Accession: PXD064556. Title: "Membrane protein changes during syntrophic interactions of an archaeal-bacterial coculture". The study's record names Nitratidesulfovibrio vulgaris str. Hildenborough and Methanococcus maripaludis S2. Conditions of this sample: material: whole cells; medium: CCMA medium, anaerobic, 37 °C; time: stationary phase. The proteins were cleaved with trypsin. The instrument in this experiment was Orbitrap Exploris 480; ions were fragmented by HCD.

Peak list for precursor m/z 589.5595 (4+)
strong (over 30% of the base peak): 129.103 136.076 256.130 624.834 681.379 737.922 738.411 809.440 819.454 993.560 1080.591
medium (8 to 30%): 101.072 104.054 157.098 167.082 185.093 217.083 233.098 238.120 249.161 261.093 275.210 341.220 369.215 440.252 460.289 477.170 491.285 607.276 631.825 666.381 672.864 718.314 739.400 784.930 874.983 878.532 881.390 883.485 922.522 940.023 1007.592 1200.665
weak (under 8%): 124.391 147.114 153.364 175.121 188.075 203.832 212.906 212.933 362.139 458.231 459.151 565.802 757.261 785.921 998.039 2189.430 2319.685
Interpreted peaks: y1+ (147.114), y2+ (275.210), y4+ (491.285), y10++ (624.834), y11++ (681.379), y12++ (737.922), y13++ (819.454), y14++ (883.485), y15++ (940.023), b2+ (261.093), b3+ (362.139), b4+ (477.170), b6+ (718.314), y1-H2O+ (129.103), y11-NH3++ (672.864), y14-NH3++ (874.983), b4-H2O+ (459.151), a2+ (233.098), internal TD (217.083), imm. Q (101.072), imm. M (104.054), imm. Y (136.076)
Ranking:
* METDLQYLIDRIMEISEKK (0.99)
PTMs: none
Calculated monoisotopic mass: 2354.1862 Da
Precursor error: +9.6 ppm
Intensity explained: 50%
Neutral mass: 2354.209 Da
Residues the ladder does not order: M1-E2, D10-I15, S16-E17